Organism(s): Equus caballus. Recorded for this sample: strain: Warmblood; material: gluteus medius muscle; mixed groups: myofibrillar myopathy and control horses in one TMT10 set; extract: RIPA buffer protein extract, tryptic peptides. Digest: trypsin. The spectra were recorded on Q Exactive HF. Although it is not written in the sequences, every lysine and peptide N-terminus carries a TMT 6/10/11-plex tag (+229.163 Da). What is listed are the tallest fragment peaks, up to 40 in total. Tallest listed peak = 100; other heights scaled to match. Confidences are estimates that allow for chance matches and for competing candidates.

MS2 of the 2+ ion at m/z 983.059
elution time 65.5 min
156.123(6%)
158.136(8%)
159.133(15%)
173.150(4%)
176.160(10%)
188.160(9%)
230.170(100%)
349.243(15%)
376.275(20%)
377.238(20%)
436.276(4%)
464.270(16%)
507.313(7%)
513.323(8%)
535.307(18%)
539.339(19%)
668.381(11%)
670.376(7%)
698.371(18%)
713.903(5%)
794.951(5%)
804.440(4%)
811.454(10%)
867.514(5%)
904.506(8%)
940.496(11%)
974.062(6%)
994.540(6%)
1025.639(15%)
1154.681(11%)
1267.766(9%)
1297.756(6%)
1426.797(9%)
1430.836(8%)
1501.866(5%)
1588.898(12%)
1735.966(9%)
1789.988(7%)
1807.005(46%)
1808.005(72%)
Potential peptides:
1. FSAYLEKEYK, probability 0.99
Mods: only the fixed ones | Calculated mass: 1964.1228 Da | Matched intensity: 63% | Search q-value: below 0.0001 | Protein: Alpha-1,4 glucan phosphorylase (PYGM, B9A9U9) | Location: 546-555 | Protein's organism: Equus caballus | Stretches of unproven order: none
Labelled peaks: intact tag = 230.170, a1+ = 349.243, y1+ = 376.275, b1+ = 377.238, a2+ = 436.276, b2+ = 464.270, a3+ = 507.313, b3+ = 535.307, y2+ = 539.339, y3+ = 668.381, a4+ = 670.376, b4+ = 698.371, b8++ = 713.903, y9++ = 794.951, b5+ = 811.454, b6+ = 940.496, precursor-H2O++ = 974.062, y4+ = 1025.639, y5+ = 1154.681, y6+ = 1267.766, b7+ = 1297.756, b8+ = 1426.797, y7+ = 1430.836, y8+ = 1501.866, y9+ = 1588.898